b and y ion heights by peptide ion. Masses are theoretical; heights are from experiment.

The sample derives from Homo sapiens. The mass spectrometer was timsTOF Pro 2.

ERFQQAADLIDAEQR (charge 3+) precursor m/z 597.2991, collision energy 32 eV
303.178 = 23% [y2+]
345.172 = 34% [b5++]
432.220 = 25% [y3+]
433.219 = 16% [b3+]
473.723 = 27% [b8++]
480.243 = 14% [y8++]
503.257 = 22% [y4+]
530.265 = 22% [b9++]
561.278 = 42% [b4+]
615.310 = 21% [y11++]
618.284 = 100% [y5+]
689.337 = 41% [b5+]
731.368 = 34% [y6+]
760.374 = 24% [b6+]
831.411 = 5% [b7+]
844.452 = 16% [y7+]
946.438 = 50% [b8+]
959.479 = 22% [y8+]
1030.516 = 26% [y9+]
1059.522 = 11% [b9+]
1101.553 = 18% [y10+]

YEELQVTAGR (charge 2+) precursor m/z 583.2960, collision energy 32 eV
232.140 = 21% [y2+]
293.113 = 82% [b2+]
303.178 = 14% [y3+]
404.225 = 57% [y4+]
422.156 = 70% [b3+]
503.294 = 75% [y5+]
535.240 = 42% [b4+]
631.352 = 57% [y6+]
663.298 = 19% [b5+]
744.436 = 100% [y7+]
762.367 = 22% [b6+]
863.415 = 16% [b7+]
873.479 = 11% [y8+]
1002.521 = 14% [y9+]

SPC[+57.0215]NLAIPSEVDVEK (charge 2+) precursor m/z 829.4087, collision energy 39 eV
345.123 = 43% [b3+]
375.224 = 57% [y3+]
459.166 = 33% [b4+]
490.251 = 42% [y4+]
572.250 = 64% [b5+]
589.319 = 31% [y5+]
643.287 = 26% [b6+]
718.362 = 40% [y6+]
756.371 = 69% [b7+]
853.424 = 19% [b8+]
902.447 = 100% [y8+]
1015.531 = 11% [y9+]
1086.568 = 31% [y10+]

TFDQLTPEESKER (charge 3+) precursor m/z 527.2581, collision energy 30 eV
249.123 = 25% [b2+]
260.148 = 22% [y4++]
304.162 = 30% [y2+]
364.150 = 39% [b3+]
432.257 = 31% [y3+]
437.717 = 52% [y7++]
488.241 = 40% [y8++]
492.209 = 33% [b4+]
519.289 = 37% [y4+]
544.783 = 40% [y9++]
605.293 = 19% [b5+]
608.812 = 53% [y10++]
648.331 = 24% [y5+]
666.326 = 32% [y11++]
706.341 = 46% [b6+]
739.860 = 36% [y12++]
777.374 = 32% [y6+]
803.393 = 20% [b7+]
874.427 = 100% [y7+]
932.436 = 16% [b8+]
975.474 = 38% [y8+]
1088.558 = 20% [y9+]

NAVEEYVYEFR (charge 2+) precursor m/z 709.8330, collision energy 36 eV
285.156 = 57% [b3+]
322.187 = 23% [y2+]
414.198 = 16% [b4+]
451.230 = 54% [y3+]
543.241 = 80% [b5+]
614.293 = 84% [y4+]
706.304 = 37% [b6+]
713.362 = 51% [y5+]
805.373 = 46% [b7+]
876.425 = 52% [y6+]
1005.468 = 88% [y7+]
1097.479 = 25% [b9+]
1134.510 = 100% [y8+]
1233.579 = 45% [y9+]

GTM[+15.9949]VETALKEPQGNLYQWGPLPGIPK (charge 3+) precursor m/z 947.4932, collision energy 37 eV
244.166 = 88% [y2+]
306.112 = 70% [b3+]
405.180 = 49% [b4+]
511.324 = 100% [y5+]
534.223 = 76% [b5+]
624.408 = 47% [y6+]
635.271 = 41% [b6+]
684.887 = 98% [y12++]
706.308 = 41% [b7+]
721.461 = 47% [y7+]
736.856 = 49% [b14++]
778.482 = 45% [y8+]
793.398 = 65% [b15++]
819.392 = 98% [b8+]
874.930 = 44% [b16++]
882.975 = 90% [y16++]
938.959 = 73% [b17++]
947.487 = 83% [b9+]
947.497 = 77% [y17++]
964.561 = 37% [y9+]
1011.544 = 83% [y18++]
1031.999 = 80% [b18++]
1060.510 = 66% [b19++]
1103.605 = 55% [y20++]
1154.128 = 22% [y21++]
1165.578 = 75% [b21++]
1242.615 = 66% [b23++]
1255.683 = 31% [y11+]
1268.184 = 41% [y23++]
1299.157 = 51% [b24++]
1585.789 = 59% [b15+]

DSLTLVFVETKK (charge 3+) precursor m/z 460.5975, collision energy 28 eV
275.208 = 49% [y2+]
376.221 = 23% [y6++]
376.255 = 44% [y3+]
417.198 = 48% [b4+]
505.298 = 82% [y4+]
530.282 = 27% [b5+]
532.821 = 38% [y9++]
604.366 = 28% [y5+]
751.435 = 100% [y6+]
776.419 = 12% [b7+]
850.503 = 30% [y7+]
963.587 = 14% [y8+]

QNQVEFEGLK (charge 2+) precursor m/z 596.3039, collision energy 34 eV
260.197 = 40% [y2+]
317.218 = 47% [y3+]
371.167 = 48% [b3+]
446.261 = 37% [y4+]
470.236 = 54% [b4+]
593.329 = 35% [y5+]
599.278 = 49% [b5+]
722.372 = 100% [y6+]
821.440 = 38% [y7+]
949.499 = 38% [y8+]
1063.542 = 40% [y9+]

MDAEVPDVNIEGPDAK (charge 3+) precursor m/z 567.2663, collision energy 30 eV
218.150 = 36% [y2+]
247.075 = 22% [b2+]
318.112 = 27% [b3+]
430.230 = 33% [y4+]
447.154 = 25% [b4+]
471.748 = 33% [y9++]
487.251 = 33% [y5+]
529.262 = 2% [y10++]
546.223 = 74% [b5+]
616.294 = 100% [y6+]
643.276 = 25% [b6+]
729.378 = 21% [y7+]
758.303 = 27% [b7+]
843.421 = 35% [y8+]
857.371 = 20% [b8+]
942.489 = 12% [y9+]
971.414 = 27% [b9+]
1057.516 = 21% [y10+]
1154.569 = 17% [y11+]

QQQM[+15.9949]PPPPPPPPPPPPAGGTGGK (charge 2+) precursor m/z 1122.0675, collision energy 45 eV
476.246 = 50% [y6+]
741.389 = 100% [y9+]
838.442 = 82% [y10+]
1017.482 = 60% [b9+]
1129.600 = 64% [y13+]

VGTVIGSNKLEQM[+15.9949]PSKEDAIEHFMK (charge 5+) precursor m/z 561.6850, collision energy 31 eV
258.145 = 52% [b3+]
278.153 = 61% [y2+]
346.165 = 65% [y5++]
357.213 = 27% [b4+]
425.222 = 41% [y3+]
438.226 = 24% [y7++]
562.281 = 50% [y4+]
624.308 = 70% [y10++]
691.323 = 100% [y5+]
716.350 = 77% [y12++]
779.401 = 76% [b15++]
789.868 = 32% [y13++]
804.407 = 48% [y6+]
918.419 = 35% [y15++]
974.961 = 49% [y16++]
990.471 = 42% [y8+]
1119.514 = 20% [y9+]
1247.609 = 40% [y10+]
1334.641 = 36% [y11+]
1431.694 = 47% [y12+]

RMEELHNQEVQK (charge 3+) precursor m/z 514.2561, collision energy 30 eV
288.149 = 24% [b2+]
398.692 = 26% [b6++]
417.191 = 17% [b3+]
441.725 = 48% [y7++]
519.743 = 11% [b8++]
546.234 = 39% [b4+]
584.264 = 30% [b9++]
627.310 = 28% [y10++]
631.341 = 17% [y5+]
633.798 = 54% [b10++]
659.318 = 100% [b5+]
692.830 = 29% [y11++]
745.384 = 15% [y6+]
796.377 = 18% [b6+]
882.443 = 15% [y7+]
910.420 = 19% [b7+]
1124.569 = 4% [y9+]

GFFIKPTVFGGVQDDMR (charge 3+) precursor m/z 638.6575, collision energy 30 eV
306.159 = 53% [y2+]
396.226 = 53% [b7++]
421.186 = 69% [y3+]
465.250 = 45% [b4+]
519.295 = 100% [b9++]
536.213 = 41% [y4+]
547.805 = 70% [b10++]
562.264 = 62% [y10++]
612.788 = 34% [y11++]
661.314 = 94% [y12++]
664.272 = 62% [y5+]
690.397 = 26% [b6+]
725.361 = 57% [y13++]
791.445 = 59% [b7+]
820.362 = 42% [y7+]
855.438 = 73% [y15++]
870.427 = 74% [b16++]
877.383 = 73% [y8+]
890.513 = 69% [b8+]
1024.452 = 61% [y9+]
1037.582 = 50% [b9+]
1094.603 = 47% [b10+]
1151.625 = 43% [b11+]